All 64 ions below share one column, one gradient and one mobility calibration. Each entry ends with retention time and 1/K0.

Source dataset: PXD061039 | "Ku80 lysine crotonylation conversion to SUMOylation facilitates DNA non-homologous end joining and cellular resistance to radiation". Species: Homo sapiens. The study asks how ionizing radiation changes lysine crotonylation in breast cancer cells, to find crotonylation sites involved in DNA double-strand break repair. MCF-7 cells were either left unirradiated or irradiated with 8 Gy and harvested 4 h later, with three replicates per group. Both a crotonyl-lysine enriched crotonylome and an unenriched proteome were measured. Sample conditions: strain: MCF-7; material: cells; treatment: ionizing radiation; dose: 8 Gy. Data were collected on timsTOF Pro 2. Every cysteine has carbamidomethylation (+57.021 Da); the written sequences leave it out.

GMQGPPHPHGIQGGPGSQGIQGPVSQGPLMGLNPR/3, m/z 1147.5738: 42.5 min, 1/K0 1.091
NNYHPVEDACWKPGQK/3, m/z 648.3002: 10.8 min, 1/K0 0.912
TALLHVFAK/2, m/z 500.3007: 25.9 min, 1/K0 0.874
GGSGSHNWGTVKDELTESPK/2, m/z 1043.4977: 18.5 min, 1/K0 1.219
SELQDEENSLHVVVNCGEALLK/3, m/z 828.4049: 69.8 min, 1/K0 0.975
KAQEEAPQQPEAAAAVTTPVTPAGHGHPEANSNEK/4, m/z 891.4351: 14.7 min, 1/K0 1.067
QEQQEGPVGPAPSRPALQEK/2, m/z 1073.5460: 13.9 min, 1/K0 1.193
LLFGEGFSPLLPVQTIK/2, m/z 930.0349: 82.3 min, 1/K0 1.159
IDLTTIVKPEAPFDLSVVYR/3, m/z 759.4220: 79.3 min, 1/K0 0.911
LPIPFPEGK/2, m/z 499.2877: 44.0 min, 1/K0 0.811
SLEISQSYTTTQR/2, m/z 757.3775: 20.7 min, 1/K0 1.029
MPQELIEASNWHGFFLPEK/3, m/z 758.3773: 71.3 min, 1/K0 0.988
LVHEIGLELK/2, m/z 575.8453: 28.2 min, 1/K0 0.928
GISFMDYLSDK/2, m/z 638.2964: 60.5 min, 1/K0 0.957
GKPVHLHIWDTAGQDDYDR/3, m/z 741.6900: 22.6 min, 1/K0 0.904
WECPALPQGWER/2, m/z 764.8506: 47.7 min, 1/K0 1.011
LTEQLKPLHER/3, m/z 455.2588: 7.9 min, 1/K0 0.786
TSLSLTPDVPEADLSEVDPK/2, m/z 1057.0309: 60.3 min, 1/K0 1.222
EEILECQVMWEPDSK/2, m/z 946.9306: 52.1 min, 1/K0 1.134
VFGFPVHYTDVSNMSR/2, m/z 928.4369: 49.3 min, 1/K0 1.183
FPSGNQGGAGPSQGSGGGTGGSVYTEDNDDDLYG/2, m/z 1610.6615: 42.1 min, 1/K0 1.343
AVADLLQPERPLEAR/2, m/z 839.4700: 38.5 min, 1/K0 1.130
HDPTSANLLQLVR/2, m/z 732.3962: 43.0 min, 1/K0 1.017
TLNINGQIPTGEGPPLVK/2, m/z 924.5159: 49.3 min, 1/K0 1.151
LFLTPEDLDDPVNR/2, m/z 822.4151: 59.0 min, 1/K0 1.088
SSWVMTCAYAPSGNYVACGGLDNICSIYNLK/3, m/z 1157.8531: 77.8 min, 1/K0 1.101
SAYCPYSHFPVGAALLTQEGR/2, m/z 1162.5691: 53.4 min, 1/K0 1.307
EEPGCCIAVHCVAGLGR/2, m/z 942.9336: 29.9 min, 1/K0 1.166
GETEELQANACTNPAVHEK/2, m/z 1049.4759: 12.8 min, 1/K0 1.223
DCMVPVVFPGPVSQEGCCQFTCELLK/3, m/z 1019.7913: 80.3 min, 1/K0 1.045
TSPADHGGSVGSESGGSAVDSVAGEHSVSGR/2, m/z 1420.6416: 13.6 min, 1/K0 1.280
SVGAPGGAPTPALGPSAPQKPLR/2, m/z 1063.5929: 27.1 min, 1/K0 1.197
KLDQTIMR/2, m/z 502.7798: 7.9 min, 1/K0 0.847
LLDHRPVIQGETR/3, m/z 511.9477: 10.4 min, 1/K0 0.841
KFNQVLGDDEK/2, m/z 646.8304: 9.0 min, 1/K0 0.970
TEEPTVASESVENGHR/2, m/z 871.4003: 8.3 min, 1/K0 1.132
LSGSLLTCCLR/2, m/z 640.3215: 36.9 min, 1/K0 0.958
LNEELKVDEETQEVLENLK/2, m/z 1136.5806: 61.5 min, 1/K0 1.298
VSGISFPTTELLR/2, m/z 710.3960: 61.2 min, 1/K0 1.007
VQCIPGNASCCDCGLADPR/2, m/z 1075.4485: 24.7 min, 1/K0 1.189
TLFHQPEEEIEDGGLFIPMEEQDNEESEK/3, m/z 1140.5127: 66.9 min, 1/K0 1.082
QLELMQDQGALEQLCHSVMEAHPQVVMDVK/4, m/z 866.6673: 76.4 min, 1/K0 1.075
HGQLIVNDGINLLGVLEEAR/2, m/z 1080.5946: 78.6 min, 1/K0 1.254
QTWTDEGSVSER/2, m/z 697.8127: 12.7 min, 1/K0 0.970
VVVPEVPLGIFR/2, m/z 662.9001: 75.0 min, 1/K0 0.961
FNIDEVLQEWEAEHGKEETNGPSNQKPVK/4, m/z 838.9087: 54.7 min, 1/K0 1.011
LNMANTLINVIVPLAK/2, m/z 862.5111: 82.8 min, 1/K0 1.128
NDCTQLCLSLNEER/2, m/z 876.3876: 35.3 min, 1/K0 1.086
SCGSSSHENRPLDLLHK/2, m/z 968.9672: 10.0 min, 1/K0 1.153
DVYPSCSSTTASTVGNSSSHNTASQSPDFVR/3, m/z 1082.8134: 28.1 min, 1/K0 1.094
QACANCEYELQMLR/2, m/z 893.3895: 38.2 min, 1/K0 1.105
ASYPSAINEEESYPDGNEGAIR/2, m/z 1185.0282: 34.0 min, 1/K0 1.239
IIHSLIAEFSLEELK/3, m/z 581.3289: 67.8 min, 1/K0 0.865
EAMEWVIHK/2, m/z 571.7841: 25.0 min, 1/K0 0.884
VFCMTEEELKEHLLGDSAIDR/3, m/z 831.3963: 54.7 min, 1/K0 1.042
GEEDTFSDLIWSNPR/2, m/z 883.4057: 61.9 min, 1/K0 1.129
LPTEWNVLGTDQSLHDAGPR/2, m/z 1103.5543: 49.6 min, 1/K0 1.248
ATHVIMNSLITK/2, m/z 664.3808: 23.1 min, 1/K0 0.984
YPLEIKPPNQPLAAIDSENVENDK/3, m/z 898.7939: 54.3 min, 1/K0 1.013
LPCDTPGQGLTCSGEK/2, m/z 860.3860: 18.4 min, 1/K0 1.067
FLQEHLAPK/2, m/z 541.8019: 12.4 min, 1/K0 0.927
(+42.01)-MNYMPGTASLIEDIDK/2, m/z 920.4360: 82.2 min, 1/K0 1.175
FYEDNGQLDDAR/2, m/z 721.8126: 17.4 min, 1/K0 1.021
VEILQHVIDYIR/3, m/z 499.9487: 61.2 min, 1/K0 0.825